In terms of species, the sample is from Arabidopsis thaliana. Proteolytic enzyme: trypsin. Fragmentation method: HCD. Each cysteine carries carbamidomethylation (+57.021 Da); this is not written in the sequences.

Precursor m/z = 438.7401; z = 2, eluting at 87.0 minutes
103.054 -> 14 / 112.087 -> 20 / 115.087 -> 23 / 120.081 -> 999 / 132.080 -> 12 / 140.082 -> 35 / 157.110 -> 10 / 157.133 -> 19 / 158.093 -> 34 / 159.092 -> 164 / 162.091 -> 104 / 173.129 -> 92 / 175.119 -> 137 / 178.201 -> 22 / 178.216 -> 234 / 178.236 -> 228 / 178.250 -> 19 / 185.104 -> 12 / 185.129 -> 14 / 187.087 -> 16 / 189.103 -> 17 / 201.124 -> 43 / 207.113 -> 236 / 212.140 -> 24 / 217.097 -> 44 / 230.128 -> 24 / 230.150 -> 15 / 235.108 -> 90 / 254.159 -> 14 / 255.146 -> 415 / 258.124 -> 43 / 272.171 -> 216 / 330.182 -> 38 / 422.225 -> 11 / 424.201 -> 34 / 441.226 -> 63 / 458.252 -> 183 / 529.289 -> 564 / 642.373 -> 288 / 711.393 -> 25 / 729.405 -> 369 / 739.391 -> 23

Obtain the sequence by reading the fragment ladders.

Precursor at m/z 438.7401 and 2+, hence neutral mass 875.466 Da.

From the C-terminus, the y series, with water plus one proton (19.018) as its origin:
y1 175.119: +156.101 = R
y2 272.171: +97.052 = P
y3 458.252: +186.081 = W
y4 529.289: +71.037 = A
y5 642.373: +113.084 = L/I
y6 729.405: +87.032 = S
Between the last y ion and the whole peptide (MH+): 147.07 = F

Match = FSIAWPR, mass (calc.) = 875.465 Da. The masses do not tell L from I, so that choice is not read from the ladders.

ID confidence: very high
Assignments: y1+ (175.12); y2+ (272.17); y3+ (458.25); y4+ (529.29); y5+ (642.37); y6+ (729.41); b2+ (235.11); y1-H2O+ (157.11); y1-NH3+ (158.09); y2-NH3+ (255.15); y3-NH3+ (441.23); y6-H2O+ (711.39); b2-H2O+ (217.10); b3-H2O+ (330.18); a2+ (207.11); int(IA-CO) (157.13); int(SI-CO) (173.13); int(IA) (185.13); int(SI) (201.12); int(AW-CO) (230.13); int(AW) (258.12); imm. R-NH3 (112.09); imm. F (120.08); imm. W (159.09)